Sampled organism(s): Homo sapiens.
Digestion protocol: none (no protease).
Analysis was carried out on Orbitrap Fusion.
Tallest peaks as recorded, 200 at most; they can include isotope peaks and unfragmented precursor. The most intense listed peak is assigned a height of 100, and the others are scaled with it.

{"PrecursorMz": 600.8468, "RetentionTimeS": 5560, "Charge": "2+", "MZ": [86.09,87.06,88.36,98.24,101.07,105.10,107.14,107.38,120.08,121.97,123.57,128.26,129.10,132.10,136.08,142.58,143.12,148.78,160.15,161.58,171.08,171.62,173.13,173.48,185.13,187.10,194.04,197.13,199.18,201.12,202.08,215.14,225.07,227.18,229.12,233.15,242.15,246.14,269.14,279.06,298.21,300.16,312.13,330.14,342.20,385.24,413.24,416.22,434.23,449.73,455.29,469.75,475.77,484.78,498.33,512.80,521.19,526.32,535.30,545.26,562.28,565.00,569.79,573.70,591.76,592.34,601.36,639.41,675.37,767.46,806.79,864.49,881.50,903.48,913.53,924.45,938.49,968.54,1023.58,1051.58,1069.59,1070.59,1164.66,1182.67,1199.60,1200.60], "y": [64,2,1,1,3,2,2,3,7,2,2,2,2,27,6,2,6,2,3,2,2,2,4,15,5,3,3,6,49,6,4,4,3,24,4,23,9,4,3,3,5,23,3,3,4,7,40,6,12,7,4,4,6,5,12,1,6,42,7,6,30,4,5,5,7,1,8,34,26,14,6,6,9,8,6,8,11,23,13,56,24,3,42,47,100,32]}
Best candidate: ILADIIQNSTL
ID confidence: firm
Other candidates: none close
PTMs: none
Monoisotopic mass: 1199.6762 Da
Mass error: +2.4 ppm
Bond coverage: 9 of 10
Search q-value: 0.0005
Source protein: Mitochondrial-processing peptidase subunit beta (PMPCB, O75439)
Species: Homo sapiens
Peaks accounted for: 86.09 -> imm. L/I, 1051.58 -> b10-H2O+, 199.18 -> a2+, 526.32 -> b5+, 413.24 -> b4+, 639.41 -> b6+, 562.28 -> y5+, 132.10 -> y1+, 675.37 -> y6+, 1069.59 -> b10+, 227.18 -> b2+, 968.54 -> b9+, 233.15 -> y2+, 300.16 -> int. LAD, 767.46 -> b7+, 498.33 -> a5+, 434.23 -> y4+, 242.15 -> int. IQ, 881.50 -> b8+, 903.48 -> y8+, 385.24 -> a4+, 864.49 -> b8-NH3+, 416.22 -> y4-H2O+, 201.12 -> int. DI-CO, 545.26 -> y5-NH3+, 185.13 -> int. LA, 298.21 -> b3+, 229.12 -> int. DI, 215.14 -> y2-H2O+, 202.08 -> int. NS, 342.20 -> int. DII, 330.14 -> int. QNS, 101.07 -> imm. Q, 312.13 -> int. QNS-H2O, 1070.59 -> b10+ iso1, 87.06 -> imm. N, 592.34 -> parent-NH3++